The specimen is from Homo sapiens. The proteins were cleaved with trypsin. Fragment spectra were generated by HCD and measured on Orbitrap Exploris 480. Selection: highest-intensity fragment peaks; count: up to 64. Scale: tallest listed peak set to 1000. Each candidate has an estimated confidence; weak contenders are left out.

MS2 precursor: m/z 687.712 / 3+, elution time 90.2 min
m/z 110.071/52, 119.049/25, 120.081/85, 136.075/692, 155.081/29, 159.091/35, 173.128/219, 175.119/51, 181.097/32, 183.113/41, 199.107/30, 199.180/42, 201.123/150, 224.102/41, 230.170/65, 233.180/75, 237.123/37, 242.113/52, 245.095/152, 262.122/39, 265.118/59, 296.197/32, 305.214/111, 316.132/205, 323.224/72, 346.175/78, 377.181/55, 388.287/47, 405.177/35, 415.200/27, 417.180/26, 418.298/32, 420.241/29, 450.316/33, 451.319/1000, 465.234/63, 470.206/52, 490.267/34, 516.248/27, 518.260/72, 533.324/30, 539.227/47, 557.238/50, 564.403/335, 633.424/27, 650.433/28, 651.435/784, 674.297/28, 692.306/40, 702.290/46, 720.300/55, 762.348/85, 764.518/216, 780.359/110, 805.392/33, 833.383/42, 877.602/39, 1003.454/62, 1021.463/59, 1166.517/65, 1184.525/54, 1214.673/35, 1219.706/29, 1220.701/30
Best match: VTYTPM[+15.9949]APGSYLISIK[+304.2071] (medium, 70%) or VTYTP[+15.9949]MAPGSYLISIK[+304.2071] (very low, 30%)
Positional isomers that this scan does not fully resolve.
From protein: Filamin-A (FLNA, P21333) | Position in protein: 2485-2500 | Species: Homo sapiens
Peak assignments for the first candidate: {"y1": 451.319, "y2": 564.403, "y3": 651.435, "y4": 764.518, "y5": 877.602, "b2": 201.123, "b4": 465.234, "b7": 780.359, "b10": 1021.463, "b11": 1184.525, "y3-18": 633.424, "b2-18": 183.113, "b3-18": 346.175, "b7-18": 762.348, "b10-18": 1003.454, "b11-18": 1166.517, "a2": 173.128, "internal PG": 155.081, "internal TP-18": 181.097, "internal TP": 199.107, "internal PGS-18": 224.102, "internal TY-28": 237.123, "internal PGS": 242.113, "internal PM[+15.9949]": 245.095, "internal TY": 265.118, "internal PM[+15.9949]A": 316.132, "internal PGSY": 405.177, "internal TPM[+15.9949]A": 417.180, "internal PM[+15.9949]APG": 470.206, "internal PGSYL": 518.260, "internal PM[+15.9949]APGS": 557.238, "immonium Y": 136.075, "whole tag": 305.214}